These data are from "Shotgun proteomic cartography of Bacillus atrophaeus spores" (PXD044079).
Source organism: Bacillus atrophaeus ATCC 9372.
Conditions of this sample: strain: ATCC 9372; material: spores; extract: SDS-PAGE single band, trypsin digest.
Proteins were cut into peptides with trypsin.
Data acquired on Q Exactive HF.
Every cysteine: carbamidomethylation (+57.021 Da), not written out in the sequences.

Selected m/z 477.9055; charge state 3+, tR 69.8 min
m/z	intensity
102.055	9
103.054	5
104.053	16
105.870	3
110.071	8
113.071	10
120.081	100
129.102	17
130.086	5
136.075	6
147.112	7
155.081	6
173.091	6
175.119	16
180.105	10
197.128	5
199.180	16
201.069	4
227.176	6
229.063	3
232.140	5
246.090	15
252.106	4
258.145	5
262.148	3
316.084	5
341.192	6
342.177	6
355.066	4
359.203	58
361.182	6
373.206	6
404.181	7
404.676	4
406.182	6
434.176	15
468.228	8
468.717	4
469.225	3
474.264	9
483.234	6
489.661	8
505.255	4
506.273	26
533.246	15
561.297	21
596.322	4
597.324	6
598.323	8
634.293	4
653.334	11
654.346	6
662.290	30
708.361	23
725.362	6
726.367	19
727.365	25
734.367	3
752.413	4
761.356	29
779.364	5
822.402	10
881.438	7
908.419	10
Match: EAGGHVEVFFPSR
Conf.: firm
Modifications: none
Calculated monoisotopic mass: 1430.6943 Da
Error: +0.3 ppm
Backbone bonds with an ion: 7 of 12
Protein match: Cardiolipin synthase (BATR1942_16250, A0ABN3ZFX8)
Precursor neutral mass: 1430.695 Da
Explained peaks:
102.055 a1+
110.071 H immonium
120.081 F immonium
173.091 a2+
175.119 y1+
180.105 y3++
252.106 internal GGH
262.148 y2+
341.192 y3-H2O+
342.177 y3-NH3+
359.203 y3+
434.176 b5-H2O+
506.273 y4+
533.246 b6-H2O+
653.334 y5+
662.290 b7-H2O+
752.413 y6+
761.356 b8-H2O+
779.364 b8+
881.438 y7+
908.419 b9-H2O+